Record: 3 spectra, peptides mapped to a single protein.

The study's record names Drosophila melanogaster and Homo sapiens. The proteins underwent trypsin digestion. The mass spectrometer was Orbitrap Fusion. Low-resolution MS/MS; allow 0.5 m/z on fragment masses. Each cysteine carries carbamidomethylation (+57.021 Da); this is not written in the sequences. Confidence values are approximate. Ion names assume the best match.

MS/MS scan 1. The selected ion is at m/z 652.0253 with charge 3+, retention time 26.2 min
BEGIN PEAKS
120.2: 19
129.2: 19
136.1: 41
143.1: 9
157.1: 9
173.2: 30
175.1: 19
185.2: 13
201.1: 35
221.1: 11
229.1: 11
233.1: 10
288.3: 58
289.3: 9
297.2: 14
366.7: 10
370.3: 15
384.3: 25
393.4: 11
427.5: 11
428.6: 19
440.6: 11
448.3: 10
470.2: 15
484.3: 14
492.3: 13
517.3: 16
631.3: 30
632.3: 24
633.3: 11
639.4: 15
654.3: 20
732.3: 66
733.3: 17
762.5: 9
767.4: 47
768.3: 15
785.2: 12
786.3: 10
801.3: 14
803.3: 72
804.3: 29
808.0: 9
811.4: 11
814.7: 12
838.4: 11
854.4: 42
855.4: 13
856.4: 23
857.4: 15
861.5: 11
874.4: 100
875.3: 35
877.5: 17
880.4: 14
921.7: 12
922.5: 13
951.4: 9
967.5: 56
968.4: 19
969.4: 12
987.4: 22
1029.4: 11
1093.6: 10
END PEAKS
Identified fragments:
ion	m/z
y(1) +R	175.1
y(2) +I	288.3
y(4) +ND	517.3
y(5) +N	631.3
y(6) +T	732.3
y(6)++	366.7
y(7) +A	803.3
y(8) +A	874.4
y(9) +I	987.4
y(16)++	877.5
b(2) +IS	201.1
b(8)	854.4
b(9) +I	967.5
b(9)++	484.3
y(8)-H2O	856.4
b(15)-H2O++	767.4
a(2)	173.2
y(6) 13C	733.3
y(7) 13C	804.3
b(8) 13C	855.4
y(8) 13C	875.3
b(9) 13C	968.4
Peptide candidates: {"ISPAKVEEIIAATNNDIR": 0.99}

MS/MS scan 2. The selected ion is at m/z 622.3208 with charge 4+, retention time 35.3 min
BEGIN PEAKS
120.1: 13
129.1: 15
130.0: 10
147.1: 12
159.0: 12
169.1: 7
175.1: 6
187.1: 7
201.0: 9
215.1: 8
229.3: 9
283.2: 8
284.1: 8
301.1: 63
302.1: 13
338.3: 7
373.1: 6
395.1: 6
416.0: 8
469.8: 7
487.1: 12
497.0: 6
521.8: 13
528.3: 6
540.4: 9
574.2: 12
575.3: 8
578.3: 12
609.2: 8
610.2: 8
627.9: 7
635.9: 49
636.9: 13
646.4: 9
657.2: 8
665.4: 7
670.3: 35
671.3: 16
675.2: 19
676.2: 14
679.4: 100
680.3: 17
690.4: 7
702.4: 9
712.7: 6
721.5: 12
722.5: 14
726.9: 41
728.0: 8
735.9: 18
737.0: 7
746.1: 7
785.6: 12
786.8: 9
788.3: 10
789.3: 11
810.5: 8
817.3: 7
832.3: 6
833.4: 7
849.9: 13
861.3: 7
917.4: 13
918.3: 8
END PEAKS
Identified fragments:
ion	m/z
y(1) +K	147.1
y(3) +PG	301.1
y(4) +W	487.1
y(5) +S	574.2
y(6) +T	675.2
y(7) +L	788.3
y(8) +E	917.4
b(3) +DYH	416.0
b(8)++	521.8
b(9)++ +L	578.3
b(10)++ +D	635.9
b(11)++ +S	679.4
b(12)++ +L	735.9
b(14)++ +VE	849.9
y(1)-H2O	129.1
y(3)-H2O	283.2
b(11)-H2O++	670.3
b(12)-H2O++	726.9
imm W	159.0
y(8) 13C	918.3
Peptide candidates: {"DYHLLREDLDSLVELTSWPGK": 0.99}

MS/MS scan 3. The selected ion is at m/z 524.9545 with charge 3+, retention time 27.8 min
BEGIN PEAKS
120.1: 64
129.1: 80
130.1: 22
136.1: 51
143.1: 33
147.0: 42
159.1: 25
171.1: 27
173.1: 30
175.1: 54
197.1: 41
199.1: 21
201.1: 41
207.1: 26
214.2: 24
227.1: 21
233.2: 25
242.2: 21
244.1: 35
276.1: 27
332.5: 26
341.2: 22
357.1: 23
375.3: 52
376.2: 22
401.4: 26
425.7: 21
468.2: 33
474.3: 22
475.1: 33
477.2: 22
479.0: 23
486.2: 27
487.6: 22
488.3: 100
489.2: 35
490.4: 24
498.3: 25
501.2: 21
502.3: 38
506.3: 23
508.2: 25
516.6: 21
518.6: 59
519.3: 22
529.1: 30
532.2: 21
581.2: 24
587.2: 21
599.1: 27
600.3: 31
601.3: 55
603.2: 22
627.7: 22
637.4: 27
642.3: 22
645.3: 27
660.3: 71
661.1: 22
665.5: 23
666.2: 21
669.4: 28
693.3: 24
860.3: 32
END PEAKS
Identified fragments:
ion	m/z
y(1) +K	147.0
y(2) +E	276.1
y(3) +V	375.3
y(4) +L	488.3
y(5) +D	603.2
y(6) +G	660.3
y(8) +SL	860.3
y(9)++ +L	487.6
y(13)++	666.2
b(2) +VA	171.1
b(3) +A	242.2
b(6) +TAD	529.1
b(7) +A	600.3
b(11)++	486.2
y(1)-H2O	129.1
y(6)-H2O	642.3
a(2)	143.1
a(3)	214.2
b(8)++ or y(3)-H2O	357.1
y(4) 13C	489.2
y(6) 13C	661.1
Peptide candidates: {"VAATADALSLGDLVEK": 0.99}

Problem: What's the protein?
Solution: Replication factor C subunit 1 (Gnf1, P35600, Drosophila melanogaster).

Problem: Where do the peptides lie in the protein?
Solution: ISPAKVEEIIAATNNDIR (630-647), VAATADALSLGDLVEK (735-750), DYHLLREDLDSLVELTSWPGK (854-874).

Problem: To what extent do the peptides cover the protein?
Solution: The peptides include 55 of the 986 residues of the protein (6%).